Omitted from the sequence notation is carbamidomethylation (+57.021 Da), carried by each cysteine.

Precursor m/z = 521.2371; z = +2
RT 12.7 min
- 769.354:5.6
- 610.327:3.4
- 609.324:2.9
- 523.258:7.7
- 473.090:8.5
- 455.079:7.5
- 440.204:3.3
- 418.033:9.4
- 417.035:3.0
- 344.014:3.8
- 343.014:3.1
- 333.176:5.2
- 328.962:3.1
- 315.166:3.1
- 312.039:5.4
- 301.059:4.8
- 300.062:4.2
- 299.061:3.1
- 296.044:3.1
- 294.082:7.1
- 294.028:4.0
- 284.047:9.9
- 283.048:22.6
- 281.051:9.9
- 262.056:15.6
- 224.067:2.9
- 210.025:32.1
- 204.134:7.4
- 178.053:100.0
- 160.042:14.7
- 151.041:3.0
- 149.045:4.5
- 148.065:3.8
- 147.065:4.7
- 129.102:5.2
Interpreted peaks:
* 129.102 = y1-H2O
* 204.134 = y2
* 315.166 = y3-H2O
* 333.176 = y3
* 440.204 = y7-H2O++
* 609.324 = y5
* 769.354 = y6
Candidates, best first:
#1 GSQCYIEGK | fairly confident, 90%
Modifications: only the fixed ones; Calculated mass: 1040.4597 Da; Matched intensity: 10%; Cleavages seen: 4 of 8; Measured neutral mass: 1040.460 Da

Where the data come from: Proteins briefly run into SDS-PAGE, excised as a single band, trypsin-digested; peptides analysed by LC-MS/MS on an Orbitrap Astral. The sample: material: biological traces on historical clothing; extract: SDS-PAGE single band, trypsin digest. Peptides were produced with trypsin as the protease. Spectra from Orbitrap Astral.